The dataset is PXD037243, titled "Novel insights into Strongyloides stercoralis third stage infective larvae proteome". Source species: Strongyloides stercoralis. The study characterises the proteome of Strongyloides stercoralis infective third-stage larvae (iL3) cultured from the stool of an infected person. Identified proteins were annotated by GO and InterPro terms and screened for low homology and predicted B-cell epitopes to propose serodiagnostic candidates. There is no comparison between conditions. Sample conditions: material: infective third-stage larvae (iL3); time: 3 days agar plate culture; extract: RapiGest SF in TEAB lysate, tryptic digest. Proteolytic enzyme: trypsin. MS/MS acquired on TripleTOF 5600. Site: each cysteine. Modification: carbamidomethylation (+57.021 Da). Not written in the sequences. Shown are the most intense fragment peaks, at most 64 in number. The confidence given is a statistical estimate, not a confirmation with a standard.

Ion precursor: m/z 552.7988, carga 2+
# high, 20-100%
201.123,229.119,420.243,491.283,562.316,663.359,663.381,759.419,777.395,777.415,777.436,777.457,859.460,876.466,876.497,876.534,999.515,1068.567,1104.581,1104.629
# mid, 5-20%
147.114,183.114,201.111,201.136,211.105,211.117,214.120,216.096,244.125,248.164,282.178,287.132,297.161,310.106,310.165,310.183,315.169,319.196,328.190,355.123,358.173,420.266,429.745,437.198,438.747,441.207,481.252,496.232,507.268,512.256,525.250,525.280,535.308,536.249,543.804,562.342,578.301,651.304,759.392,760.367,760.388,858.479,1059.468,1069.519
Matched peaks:
147.11: y1 +K
248.16: y2 +T
319.20: y3 +A
420.24: y4 +T
491.28: y5 +A
562.32: y6 +A
663.36: y7 +T
777.42: y8 +N
876.47: y9 +V
438.75: y9^2+
229.12: b2 +EV
328.19: b3 +V
759.39: y8-H2O
760.39: y8-NH3
858.48: y9-H2O
859.46: y9-NH3
429.75: y9-H2O^2+
211.11: b2-H2O
201.12: a2
214.12: internal-VN
315.17: internal-VNT
358.17: internal-NTAA
Peptide call: EVVNTAATATK
Assignment confidence: high
Modified residues: none; Formula: C46H81N13O18; Explained intensity: 49%; Cleavages seen: 9 of 10; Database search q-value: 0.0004